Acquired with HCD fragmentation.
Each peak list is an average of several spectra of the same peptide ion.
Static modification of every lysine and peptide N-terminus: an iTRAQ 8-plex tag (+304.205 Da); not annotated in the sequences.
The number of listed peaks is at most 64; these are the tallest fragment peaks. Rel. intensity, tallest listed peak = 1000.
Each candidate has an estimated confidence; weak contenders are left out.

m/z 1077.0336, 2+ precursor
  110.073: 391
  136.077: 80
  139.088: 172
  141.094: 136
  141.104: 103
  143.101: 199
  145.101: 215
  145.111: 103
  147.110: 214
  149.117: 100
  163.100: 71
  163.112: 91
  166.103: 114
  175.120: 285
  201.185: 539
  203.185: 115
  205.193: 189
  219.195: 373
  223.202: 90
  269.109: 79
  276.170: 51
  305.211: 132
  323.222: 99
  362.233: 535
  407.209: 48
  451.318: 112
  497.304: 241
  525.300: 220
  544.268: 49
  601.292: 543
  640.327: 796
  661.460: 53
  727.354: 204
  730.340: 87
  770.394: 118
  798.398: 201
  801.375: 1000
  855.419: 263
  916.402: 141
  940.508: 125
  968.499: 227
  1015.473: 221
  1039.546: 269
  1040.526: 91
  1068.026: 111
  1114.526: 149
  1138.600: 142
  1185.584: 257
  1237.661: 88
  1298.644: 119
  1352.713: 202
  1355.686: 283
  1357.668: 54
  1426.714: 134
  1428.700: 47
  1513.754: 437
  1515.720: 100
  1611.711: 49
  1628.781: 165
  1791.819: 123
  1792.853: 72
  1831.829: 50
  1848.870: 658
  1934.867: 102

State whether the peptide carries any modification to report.
No modification to report.

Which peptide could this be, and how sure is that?
- GYDSAGLAVVDAEGHMTR (confidence 99%)

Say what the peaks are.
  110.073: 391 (imm. H)
  136.077: 80 (imm. Y)
  139.088: 172 (unknown)
  141.094: 136 (unknown)
  141.104: 103 (unknown)
  143.101: 199 (unknown)
  145.101: 215 (unknown)
  145.111: 103 (unknown)
  147.110: 214 (unknown)
  149.117: 100 (unknown)
  163.100: 71 (unknown)
  163.112: 91 (unknown)
  166.103: 114 (unknown)
  175.120: 285 (y1)
  201.185: 539 (unknown)
  203.185: 115 (unknown)
  205.193: 189 (unknown)
  219.195: 373 (unknown)
  223.202: 90 (unknown)
  269.109: 79 (internal HM)
  276.170: 51 (y2)
  305.211: 132 (tag ion)
  323.222: 99 (unknown)
  362.233: 535 (b1)
  407.209: 48 (y3)
  451.318: 112 (unknown)
  497.304: 241 (a2)
  525.300: 220 (b2)
  544.268: 49 (y4)
  601.292: 543 (y5)
  640.327: 796 (b3)
  661.460: 53 (unknown)
  727.354: 204 (b4)
  730.340: 87 (y6)
  770.394: 118 (a5)
  798.398: 201 (b5)
  801.375: 1000 (y7)
  855.419: 263 (b6)
  916.402: 141 (y8)
  940.508: 125 (a7)
  968.499: 227 (b7)
  1015.473: 221 (y9)
  1039.546: 269 (b8)
  1040.526: 91 (unknown)
  1068.026: 111 (prec-H2O^2)
  1114.526: 149 (y10)
  1138.600: 142 (b9)
  1185.584: 257 (y11)
  1237.661: 88 (b10)
  1298.644: 119 (y12)
  1352.713: 202 (b11)
  1355.686: 283 (y13)
  1357.668: 54 (unknown)
  1426.714: 134 (y14)
  1428.700: 47 (unknown)
  1513.754: 437 (y15)
  1515.720: 100 (unknown)
  1611.711: 49 (unknown)
  1628.781: 165 (y16)
  1791.819: 123 (y17)
  1792.853: 72 (unknown)
  1831.829: 50 (unknown)
  1848.870: 658 (unknown)
  1934.867: 102 (unknown)

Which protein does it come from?
Glutamine--fructose-6-phosphate aminotransferase [isomerizing] (glmS, P17169), residues 28 to 45.